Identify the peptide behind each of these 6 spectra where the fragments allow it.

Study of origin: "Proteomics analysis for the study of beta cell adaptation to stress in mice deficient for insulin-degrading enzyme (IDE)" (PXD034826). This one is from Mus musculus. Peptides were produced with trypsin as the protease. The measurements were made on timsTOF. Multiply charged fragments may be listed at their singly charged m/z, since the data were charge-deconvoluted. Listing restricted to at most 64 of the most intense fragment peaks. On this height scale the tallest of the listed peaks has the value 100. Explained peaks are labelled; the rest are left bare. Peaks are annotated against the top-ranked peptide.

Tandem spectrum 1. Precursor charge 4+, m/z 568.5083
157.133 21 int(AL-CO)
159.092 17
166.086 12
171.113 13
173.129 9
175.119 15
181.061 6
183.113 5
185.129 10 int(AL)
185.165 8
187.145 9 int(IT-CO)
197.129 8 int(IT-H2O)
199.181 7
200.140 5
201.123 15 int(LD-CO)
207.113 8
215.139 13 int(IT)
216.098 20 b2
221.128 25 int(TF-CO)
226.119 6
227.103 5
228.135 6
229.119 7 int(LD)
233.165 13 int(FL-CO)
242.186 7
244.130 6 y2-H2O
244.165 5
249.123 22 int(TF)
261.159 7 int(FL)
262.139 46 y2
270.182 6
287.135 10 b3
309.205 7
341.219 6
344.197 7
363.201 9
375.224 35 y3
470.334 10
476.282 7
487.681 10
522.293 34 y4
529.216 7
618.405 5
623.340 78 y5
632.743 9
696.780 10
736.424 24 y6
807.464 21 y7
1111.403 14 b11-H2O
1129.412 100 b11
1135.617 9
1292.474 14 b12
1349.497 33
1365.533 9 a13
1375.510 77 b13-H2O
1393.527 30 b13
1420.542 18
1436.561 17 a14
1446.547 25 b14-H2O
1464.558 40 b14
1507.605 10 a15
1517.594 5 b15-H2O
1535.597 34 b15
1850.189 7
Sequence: SQALDAFDGADYTAAITFLDK, carrying a calcium ion in place of two protons (+37.947 Da) at an undetermined site
Assignment confidence: 90%

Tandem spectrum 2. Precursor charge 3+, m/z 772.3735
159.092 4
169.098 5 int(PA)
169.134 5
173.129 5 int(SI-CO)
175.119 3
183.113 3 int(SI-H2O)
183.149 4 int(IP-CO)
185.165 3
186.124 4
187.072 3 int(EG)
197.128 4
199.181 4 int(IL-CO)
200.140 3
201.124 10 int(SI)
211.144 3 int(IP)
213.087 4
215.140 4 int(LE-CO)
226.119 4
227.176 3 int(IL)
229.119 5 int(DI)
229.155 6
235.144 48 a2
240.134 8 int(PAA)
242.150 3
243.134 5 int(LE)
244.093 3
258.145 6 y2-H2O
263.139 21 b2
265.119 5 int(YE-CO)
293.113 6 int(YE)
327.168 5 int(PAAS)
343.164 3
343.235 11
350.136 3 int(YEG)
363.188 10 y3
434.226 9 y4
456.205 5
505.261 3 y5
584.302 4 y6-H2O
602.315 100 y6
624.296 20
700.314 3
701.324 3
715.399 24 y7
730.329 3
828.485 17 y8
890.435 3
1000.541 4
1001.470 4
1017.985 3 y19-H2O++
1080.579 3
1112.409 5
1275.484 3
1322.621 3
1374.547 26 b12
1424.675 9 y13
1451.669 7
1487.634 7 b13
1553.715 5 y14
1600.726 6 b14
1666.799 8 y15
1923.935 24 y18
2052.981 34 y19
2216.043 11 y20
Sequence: VYEGSILEADC(cam)DILIPAASEK plus a sodium ion in place of a proton (+21.982 Da), site not determined
Assignment confidence: 90%

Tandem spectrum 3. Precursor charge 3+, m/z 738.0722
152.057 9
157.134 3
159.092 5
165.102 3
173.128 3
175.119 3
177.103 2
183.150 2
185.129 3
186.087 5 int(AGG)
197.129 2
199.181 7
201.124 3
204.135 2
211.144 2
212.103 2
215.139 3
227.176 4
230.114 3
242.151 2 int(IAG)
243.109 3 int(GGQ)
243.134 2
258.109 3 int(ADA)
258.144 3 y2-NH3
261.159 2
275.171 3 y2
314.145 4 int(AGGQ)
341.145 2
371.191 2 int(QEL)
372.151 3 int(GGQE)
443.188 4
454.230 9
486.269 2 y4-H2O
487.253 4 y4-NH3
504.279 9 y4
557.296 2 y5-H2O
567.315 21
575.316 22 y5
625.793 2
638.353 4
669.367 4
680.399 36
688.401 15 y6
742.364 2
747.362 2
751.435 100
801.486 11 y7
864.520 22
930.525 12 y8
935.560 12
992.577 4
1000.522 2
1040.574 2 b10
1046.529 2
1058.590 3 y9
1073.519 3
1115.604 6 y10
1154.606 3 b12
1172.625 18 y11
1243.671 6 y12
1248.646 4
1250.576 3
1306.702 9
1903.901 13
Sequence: (cam)-MADAIILAIAGGQELLAQTQK
Assignment confidence: 65%

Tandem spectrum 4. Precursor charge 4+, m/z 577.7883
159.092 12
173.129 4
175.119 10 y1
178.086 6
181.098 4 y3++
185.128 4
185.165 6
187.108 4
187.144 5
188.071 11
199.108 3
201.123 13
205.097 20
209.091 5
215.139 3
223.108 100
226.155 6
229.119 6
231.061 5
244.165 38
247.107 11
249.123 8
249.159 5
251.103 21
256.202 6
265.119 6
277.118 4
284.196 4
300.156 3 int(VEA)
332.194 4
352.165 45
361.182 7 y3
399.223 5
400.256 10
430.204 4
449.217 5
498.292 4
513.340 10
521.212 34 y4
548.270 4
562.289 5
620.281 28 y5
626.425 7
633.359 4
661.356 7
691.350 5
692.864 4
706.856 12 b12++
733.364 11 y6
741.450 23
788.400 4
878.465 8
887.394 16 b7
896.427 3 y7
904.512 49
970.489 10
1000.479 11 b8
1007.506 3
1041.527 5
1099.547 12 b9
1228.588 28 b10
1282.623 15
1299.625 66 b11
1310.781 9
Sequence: (cam)-QHLC(cam)GPHLVEALYLVC(cam)GER
Assignment confidence: 55%
Lower-ranked matches: QH(cam)LC(cam)GPHLVEALYLVC(cam)GER 10%; QHLC(cam)GPH(cam)LVEALYLVC(cam)GER 5%
The doubt is over which residue is modified.

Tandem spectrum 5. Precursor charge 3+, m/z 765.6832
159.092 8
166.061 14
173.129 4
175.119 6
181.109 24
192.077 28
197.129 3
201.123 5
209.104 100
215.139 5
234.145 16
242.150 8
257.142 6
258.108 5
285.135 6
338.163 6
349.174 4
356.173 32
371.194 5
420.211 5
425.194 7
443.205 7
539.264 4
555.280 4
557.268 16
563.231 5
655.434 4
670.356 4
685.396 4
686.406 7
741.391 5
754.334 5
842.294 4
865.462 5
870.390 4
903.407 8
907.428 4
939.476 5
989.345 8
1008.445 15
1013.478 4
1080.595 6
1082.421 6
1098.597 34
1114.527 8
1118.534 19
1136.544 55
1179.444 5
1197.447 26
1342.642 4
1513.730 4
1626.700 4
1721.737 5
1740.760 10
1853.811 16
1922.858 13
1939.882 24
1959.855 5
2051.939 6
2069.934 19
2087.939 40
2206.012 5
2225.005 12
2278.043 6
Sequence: unassigned

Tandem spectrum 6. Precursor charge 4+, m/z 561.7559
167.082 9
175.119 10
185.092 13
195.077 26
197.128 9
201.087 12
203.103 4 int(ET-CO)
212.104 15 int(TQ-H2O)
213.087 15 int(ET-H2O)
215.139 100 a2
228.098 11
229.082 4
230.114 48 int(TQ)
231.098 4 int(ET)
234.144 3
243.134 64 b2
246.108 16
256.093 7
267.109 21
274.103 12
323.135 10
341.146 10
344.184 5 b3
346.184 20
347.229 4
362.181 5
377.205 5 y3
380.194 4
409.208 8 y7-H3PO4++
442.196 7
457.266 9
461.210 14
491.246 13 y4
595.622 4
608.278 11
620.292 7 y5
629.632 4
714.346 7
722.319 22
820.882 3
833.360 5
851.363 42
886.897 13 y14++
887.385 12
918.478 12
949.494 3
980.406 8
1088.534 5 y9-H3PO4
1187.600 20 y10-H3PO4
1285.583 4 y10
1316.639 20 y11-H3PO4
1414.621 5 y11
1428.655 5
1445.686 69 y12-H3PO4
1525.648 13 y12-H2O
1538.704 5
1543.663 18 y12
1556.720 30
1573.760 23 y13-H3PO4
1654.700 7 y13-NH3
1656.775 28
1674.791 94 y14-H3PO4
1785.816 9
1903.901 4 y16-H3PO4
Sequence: IETQTQEEVRDS(ph)KENTEK
Assignment confidence: 98%
Modifications: phosphorylation on S12